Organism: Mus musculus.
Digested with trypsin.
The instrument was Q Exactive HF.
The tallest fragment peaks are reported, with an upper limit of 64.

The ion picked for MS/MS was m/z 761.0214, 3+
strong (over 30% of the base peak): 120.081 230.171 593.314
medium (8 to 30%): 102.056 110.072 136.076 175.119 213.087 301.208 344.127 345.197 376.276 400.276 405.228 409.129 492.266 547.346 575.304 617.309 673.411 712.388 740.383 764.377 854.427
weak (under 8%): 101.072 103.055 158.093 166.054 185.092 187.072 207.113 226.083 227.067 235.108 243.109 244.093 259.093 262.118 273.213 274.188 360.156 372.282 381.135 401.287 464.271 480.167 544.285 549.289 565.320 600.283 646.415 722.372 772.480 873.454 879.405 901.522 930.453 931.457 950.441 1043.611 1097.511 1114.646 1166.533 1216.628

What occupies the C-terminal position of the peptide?
Residue: arginine (R).

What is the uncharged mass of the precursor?
(m/z − 1.00728) × 3 = 2280.042 Da.

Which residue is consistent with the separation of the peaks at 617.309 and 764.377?
The interval measures 147.068 and matches phenylalanine (F), residue mass 147.068.

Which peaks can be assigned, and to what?
Imm-F (120.081), b3 (593.314), whole tag (230.171), y1 (175.119), y6 (764.377), y3 (405.228), b2 (492.266), b4 (740.383), b1 (345.197), y5 (617.309), b3-H2O (575.304), int(PD) (213.087), b5 (854.427), int(PDM) (344.127), a4 (712.388), y7 (879.405), int(SF-CO) (207.113), a3 (565.320), y8 (950.441), Imm-Q (101.072), a2 (464.271), b7 (1097.511), y1-NH3 (158.093), y5-NH3 (600.283), int(SF) (235.108), b4-H2O (722.372), int(QD) (244.093), y2 (274.188), int(FN) (262.118), int(NQ) (243.109), b8-H2O (1166.533), int(DFP) (360.156), int(PD-CO) (185.092), int(AD) (187.072)

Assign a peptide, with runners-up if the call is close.
[TMT6plex]-DFTFNQDSFADFPDMVR
Chance of being right: 99%

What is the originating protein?
Lysosomal alpha-glucosidase (Gaa, P70699), residues 413 to 429.

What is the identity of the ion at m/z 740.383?
m/z 740.383 is labelled b4, which refers to the first 4 residues (DFTF), charge 1+.

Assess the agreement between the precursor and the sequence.
Error in ppm: +2.8 (calculated m/z 761.0193).